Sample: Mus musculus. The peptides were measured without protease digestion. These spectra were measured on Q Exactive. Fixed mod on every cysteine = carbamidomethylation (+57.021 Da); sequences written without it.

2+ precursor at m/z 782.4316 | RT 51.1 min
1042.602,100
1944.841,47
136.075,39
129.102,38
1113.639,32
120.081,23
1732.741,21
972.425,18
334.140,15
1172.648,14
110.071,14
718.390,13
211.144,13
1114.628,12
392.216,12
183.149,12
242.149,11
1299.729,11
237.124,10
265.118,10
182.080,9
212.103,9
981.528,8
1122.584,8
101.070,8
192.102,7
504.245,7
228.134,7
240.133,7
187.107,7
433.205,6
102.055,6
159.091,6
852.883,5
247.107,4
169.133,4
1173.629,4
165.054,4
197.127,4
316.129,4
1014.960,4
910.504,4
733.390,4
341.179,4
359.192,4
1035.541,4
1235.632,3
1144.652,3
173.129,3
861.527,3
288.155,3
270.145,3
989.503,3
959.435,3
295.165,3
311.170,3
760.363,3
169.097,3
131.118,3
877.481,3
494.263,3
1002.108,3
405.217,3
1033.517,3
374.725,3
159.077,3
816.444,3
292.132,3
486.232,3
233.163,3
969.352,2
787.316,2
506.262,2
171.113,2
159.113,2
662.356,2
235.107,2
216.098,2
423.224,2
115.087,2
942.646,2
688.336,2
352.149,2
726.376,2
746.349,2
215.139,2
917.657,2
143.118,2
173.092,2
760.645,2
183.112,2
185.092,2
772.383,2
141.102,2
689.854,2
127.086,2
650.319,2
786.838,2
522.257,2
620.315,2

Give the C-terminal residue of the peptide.
Tyrosine, i.e. Y.

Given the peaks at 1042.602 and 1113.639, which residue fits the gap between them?
The gap equals 71.037 and corresponds to alanine (A), which has a residue mass of 71.037.

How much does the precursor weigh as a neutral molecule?
1562.849 Da. Working: subtract the proton mass 1.00728 from the m/z, then multiply by 2.

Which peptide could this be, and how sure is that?
YTSVAPVLRGQPIY
Conf.: 99%

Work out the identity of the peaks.
101.070 = Imm-Q, 136.075 = Imm-Y, 182.080 = y1, 237.124 = a2, 247.107 = b2-H2O, 265.118 = b2, 270.145 = internal TSV-H2O, 288.155 = internal TSV, 295.165 = y2, 334.140 = b3-H2O, 352.149 = b3, 359.192 = internal TSVA, 392.216 = y3, 433.205 = b4-H2O, 494.263 = a5, 504.245 = b5-H2O, 522.257 = b5, 733.390 = y6, 1042.602 = y9, 1113.639 = y10, 1144.652 = a11, 1172.648 = b11, 1299.729 = y12

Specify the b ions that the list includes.
b2, b3, b5 and b11.